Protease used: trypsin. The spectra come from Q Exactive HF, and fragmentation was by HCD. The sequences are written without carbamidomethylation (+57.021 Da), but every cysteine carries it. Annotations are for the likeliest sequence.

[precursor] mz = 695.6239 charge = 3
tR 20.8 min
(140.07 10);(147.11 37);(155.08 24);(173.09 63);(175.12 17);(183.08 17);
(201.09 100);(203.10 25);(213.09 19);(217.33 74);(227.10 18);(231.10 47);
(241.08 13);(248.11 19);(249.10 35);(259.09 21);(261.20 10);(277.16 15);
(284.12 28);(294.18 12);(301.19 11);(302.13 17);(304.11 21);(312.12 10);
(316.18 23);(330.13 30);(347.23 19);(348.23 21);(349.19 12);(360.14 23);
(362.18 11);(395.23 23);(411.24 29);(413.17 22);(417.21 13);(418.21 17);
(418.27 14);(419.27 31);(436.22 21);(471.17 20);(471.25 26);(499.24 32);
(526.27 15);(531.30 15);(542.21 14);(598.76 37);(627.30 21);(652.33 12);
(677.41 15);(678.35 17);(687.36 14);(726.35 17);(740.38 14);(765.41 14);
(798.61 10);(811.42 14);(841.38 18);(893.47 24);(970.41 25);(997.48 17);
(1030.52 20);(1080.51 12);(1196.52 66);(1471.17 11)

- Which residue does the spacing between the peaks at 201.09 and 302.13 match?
  The two peaks differ by 101.04; this matches threonine (T), residue mass 101.05.

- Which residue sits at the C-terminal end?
  Arginine, R.

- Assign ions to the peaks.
  * 173.09 = a2
* 175.12 = y1
* 183.08 = b2-H2O
* 201.09 = b2
* 284.12 = b3-H2O
* 302.13 = b3
* 312.12 = internal EEA-H2O
* 330.13 = internal EEA
* 360.14 = internal ETE
* 411.24 = y3
* 413.17 = b4-H2O
* 471.17 = internal PEED
* 526.27 = y4
* 542.21 = b5-H2O
* 598.76 = y10(2+)
* 726.35 = y6
* 841.38 = y7
* 970.41 = y8
* 1196.52 = y10

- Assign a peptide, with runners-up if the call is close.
  AETEEAEEPEEDAEDHVR 99%